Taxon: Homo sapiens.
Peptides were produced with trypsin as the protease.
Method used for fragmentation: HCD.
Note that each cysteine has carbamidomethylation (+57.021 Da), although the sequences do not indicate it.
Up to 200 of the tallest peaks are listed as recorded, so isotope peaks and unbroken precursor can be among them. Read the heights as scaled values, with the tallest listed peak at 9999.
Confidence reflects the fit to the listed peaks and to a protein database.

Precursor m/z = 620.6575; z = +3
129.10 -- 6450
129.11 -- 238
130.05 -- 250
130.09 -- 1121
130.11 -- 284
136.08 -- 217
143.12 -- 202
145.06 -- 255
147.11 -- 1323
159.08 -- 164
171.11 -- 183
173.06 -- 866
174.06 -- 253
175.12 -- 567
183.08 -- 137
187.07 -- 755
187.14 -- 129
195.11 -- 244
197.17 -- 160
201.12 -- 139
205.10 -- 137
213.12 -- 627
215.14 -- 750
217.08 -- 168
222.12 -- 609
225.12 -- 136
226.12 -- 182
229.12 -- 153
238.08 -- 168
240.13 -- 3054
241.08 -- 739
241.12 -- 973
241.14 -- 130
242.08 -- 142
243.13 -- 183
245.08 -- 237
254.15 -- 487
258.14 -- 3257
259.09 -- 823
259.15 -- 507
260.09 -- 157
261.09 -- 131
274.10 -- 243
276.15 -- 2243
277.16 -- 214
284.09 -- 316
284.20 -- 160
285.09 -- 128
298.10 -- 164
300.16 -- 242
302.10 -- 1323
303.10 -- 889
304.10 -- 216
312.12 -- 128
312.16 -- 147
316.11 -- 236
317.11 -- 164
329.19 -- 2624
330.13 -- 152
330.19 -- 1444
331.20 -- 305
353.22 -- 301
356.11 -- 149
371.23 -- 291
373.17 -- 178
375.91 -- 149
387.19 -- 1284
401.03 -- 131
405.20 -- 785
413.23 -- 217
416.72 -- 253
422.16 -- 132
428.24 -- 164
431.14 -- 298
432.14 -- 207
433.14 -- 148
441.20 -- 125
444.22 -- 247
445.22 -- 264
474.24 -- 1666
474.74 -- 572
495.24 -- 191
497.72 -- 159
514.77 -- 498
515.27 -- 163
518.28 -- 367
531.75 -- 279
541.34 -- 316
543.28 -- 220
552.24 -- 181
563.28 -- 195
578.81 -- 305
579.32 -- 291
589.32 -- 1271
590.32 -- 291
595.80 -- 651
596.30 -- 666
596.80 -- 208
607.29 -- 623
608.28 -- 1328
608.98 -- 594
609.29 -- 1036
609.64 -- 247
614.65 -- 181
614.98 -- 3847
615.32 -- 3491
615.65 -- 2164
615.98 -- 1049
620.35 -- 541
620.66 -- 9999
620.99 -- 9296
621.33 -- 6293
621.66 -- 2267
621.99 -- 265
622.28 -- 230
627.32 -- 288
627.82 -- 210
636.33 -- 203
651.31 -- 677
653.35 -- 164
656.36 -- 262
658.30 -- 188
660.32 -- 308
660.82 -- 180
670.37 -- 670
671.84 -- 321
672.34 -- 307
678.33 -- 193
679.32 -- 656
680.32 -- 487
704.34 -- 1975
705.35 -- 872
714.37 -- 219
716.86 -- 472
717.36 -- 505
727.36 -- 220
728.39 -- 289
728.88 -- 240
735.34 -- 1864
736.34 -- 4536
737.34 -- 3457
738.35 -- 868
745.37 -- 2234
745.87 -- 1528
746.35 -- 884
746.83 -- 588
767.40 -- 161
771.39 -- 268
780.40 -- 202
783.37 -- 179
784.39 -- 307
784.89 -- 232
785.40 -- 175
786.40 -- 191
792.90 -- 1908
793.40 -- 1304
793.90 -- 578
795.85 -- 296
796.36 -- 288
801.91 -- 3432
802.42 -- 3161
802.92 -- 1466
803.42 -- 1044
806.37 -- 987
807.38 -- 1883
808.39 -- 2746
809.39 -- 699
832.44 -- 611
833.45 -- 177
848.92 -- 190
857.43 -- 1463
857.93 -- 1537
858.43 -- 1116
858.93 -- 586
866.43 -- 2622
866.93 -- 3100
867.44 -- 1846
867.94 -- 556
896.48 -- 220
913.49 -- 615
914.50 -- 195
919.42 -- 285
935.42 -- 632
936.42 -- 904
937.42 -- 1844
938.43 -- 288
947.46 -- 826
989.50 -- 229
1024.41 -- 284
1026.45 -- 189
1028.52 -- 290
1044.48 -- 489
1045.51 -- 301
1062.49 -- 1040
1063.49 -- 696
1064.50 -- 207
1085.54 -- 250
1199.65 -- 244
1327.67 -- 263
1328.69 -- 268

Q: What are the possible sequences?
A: KELGLEKDDKDAIEEK - almost certain

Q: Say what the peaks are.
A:
| m/z | ion |
|---|---|
| 147.11 | y1 +K |
| 276.15 | y2 +E |
| 405.20 | y3 +E |
| 518.28 | y4 +I |
| 589.32 | y5 +A |
| 704.34 | y6 +D |
| 832.44 | y7 +K |
| 416.72 | y7^2 |
| 947.46 | y8 +D |
| 474.24 | y8^2 |
| 1062.49 | y9 +D |
| 531.75 | y9^2 |
| 595.80 | y10^2 +K |
| 660.32 | y11^2 +E |
| 716.86 | y12^2 +L |
| 745.37 | y13^2 +G |
| 801.91 | y14^2 +L |
| 866.43 | y15^2 +E |
| 258.14 | b2 +KE |
| 371.23 | b3 +L |
| 428.24 | b4 +G |
| 541.34 | b5 +L |
| 670.37 | b6 +E |
| 913.49 | b8 +KD |
| 1028.52 | b9 +D |
| 514.77 | b9^2 |
| 578.81 | b10^2 +K |
| 636.33 | b11^2 +D |
| 671.84 | b12^2 +A |
| 728.39 | b13^2 +I |
| 792.90 | b14^2 +E |
| 857.43 | b15^2 +E |
| 129.10 | y1-H2O |
| 130.09 | y1-NH3 |
| 387.19 | y3-H2O |
| 1044.48 | y9-H2O |
| 651.31 | y11-H2O^2 |
| 240.13 | b2-H2O |
| 241.12 | b2-NH3 |
| 353.22 | b3-H2O |
| 653.35 | b6-NH3 |
| 627.32 | b11-H2O^2 |
| 784.39 | b14-NH3^2 |
| 848.92 | b15-NH3^2 |
| 614.65 | precursor-H2O^3 |
| 614.98 | precursor-NH3^3 |
| 620.66 | precursor^3 |
| 143.12 | LG-CO internal |
| 159.08 | DA-CO internal |
| 171.11 | LG internal |
| 187.07 | DA internal |
| 215.14 | EL-CO internal |
| 225.12 | EL-H2O internal |
| 241.08 | EE-H2O internal |
| 243.13 | EL internal |
| 259.09 | EE internal |
| 284.20 | LGL internal |
| 300.16 | ELG internal |
| 413.23 | ELGL internal |
| 241.14 | b2-H2O isotope |
| 242.08 | EE-H2O internal isotope |
| 259.15 | b2 isotope |
| 260.09 | EE internal isotope |
| 277.16 | y2 isotope |
| 474.74 | y8^2 isotope |
| 515.27 | b9^2 isotope |
| 579.32 | b10^2 isotope |
| 590.32 | y5 isotope |
| 596.30 | y10^2 isotope |
| 596.80 | y10^2 2nd isotope |
| 615.32 | precursor-NH3^3 isotope |
| 615.65 | precursor-NH3^3 2nd isotope |
| 615.98 | precursor-NH3^3 3rd isotope |
| 620.99 | precursor^3 isotope |
| 621.33 | precursor^3 2nd isotope |
| 621.66 | precursor^3 3rd isotope |
| 627.82 | b11-H2O^2 isotope |
| 660.82 | y11^2 isotope |
| 672.34 | b12^2 isotope |
| 705.35 | y6 isotope |
| 717.36 | y12^2 isotope |
| 745.87 | y13^2 isotope |
| 784.89 | b14-NH3^2 isotope |
| 785.40 | b14-NH3^2 2nd isotope |
| 793.40 | b14^2 isotope |
| 793.90 | b14^2 2nd isotope |
| 802.42 | y14^2 isotope |
| 802.92 | y14^2 2nd isotope |
| 803.42 | y14^2 3rd isotope |
| 833.45 | y7 isotope |
| 857.93 | b15^2 isotope |
| 858.43 | b15^2 2nd isotope |
| 858.93 | b15^2 3rd isotope |
| 866.93 | y15^2 isotope |
| 867.44 | y15^2 2nd isotope |
| 867.94 | y15^2 3rd isotope |
| 914.50 | b8 isotope |
| 1063.49 | y9 isotope |